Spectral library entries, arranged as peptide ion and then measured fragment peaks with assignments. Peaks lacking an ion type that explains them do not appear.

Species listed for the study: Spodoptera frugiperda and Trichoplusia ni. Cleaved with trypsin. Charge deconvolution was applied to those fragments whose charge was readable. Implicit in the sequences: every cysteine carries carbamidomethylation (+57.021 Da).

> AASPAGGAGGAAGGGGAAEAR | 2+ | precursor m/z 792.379
115.087 18 a(2)
141.102 24 int PA-28
143.082 19 b(2)
157.097 12 int SP-28
169.097 29 int PA
175.119 26 y(1)
185.092 22 int SP
226.119 21 int PAG
230.113 13 b(3)
238.118 19 int ASP-18
246.156 44 y(2)
256.127 28 int ASP
283.140 24 int PAGG
354.177 26 int PAGGA
631.317 14 y(7)
688.336 19 y(8)
745.358 72 y(9)
816.395 67 y(10)
887.431 27 y(11)
944.453 38 y(12)
1001.475 100 y(13)
1072.508 38 y(14)
1129.534 38 y(15)
1186.556 73 y(16)
1257.592 30 y(17)
1336.639 13 y(18)-18
1354.644 78 y(18)
1441.677 10 y(19)
Assignment confidence: near certain